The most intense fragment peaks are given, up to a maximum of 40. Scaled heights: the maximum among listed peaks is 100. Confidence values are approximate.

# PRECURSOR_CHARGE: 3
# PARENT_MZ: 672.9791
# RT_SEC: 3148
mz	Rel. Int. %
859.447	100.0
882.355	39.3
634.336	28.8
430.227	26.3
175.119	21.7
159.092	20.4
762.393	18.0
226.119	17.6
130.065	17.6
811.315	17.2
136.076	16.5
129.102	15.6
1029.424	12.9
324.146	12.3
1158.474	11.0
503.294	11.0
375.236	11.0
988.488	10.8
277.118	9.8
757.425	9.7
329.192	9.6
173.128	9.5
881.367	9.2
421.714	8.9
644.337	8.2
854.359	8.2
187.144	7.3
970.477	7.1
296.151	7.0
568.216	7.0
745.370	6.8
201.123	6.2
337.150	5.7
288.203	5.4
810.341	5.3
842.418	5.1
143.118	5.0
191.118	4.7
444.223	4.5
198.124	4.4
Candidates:
* HWN[Deamidated]EWGAFQ[Deamidated]PQMQSLR, likely
* HWN[Deamidated]EWGAFQPQMQSLR with an M+1 precursor, unlikely
Observed mass: 2015.915 Da
Fragment matches (first sequence):
mz,ion
175.119,y1
288.203,y2
375.236,y3
503.294,y4
634.336,y5
762.393,y6
859.447,y7
430.227,y7++
988.488,y8
324.146,b2
568.216,b4
811.315,b6
882.355,b7
1029.424,b8
1158.474,b9
745.370,y6-NH3
842.418,y7-NH3
421.714,y7-NH3++
970.477,y8-H2O
296.151,a2
854.359,a7
173.128,int. SL-CO
198.124,int. PQ-CO
201.123,int. SL
226.119,int. PQ
277.118,int. FQ[Deamidated]
159.092,W immonium

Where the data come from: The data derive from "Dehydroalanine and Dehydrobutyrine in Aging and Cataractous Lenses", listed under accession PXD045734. In terms of species, the sample is from Homo sapiens. Sample conditions: material: lens fiber cells; extract: urea-insoluble fraction; lens region: outer nucleus. Digestion protease: trypsin. Fragmentation by HCD; spectra measured on Q Exactive.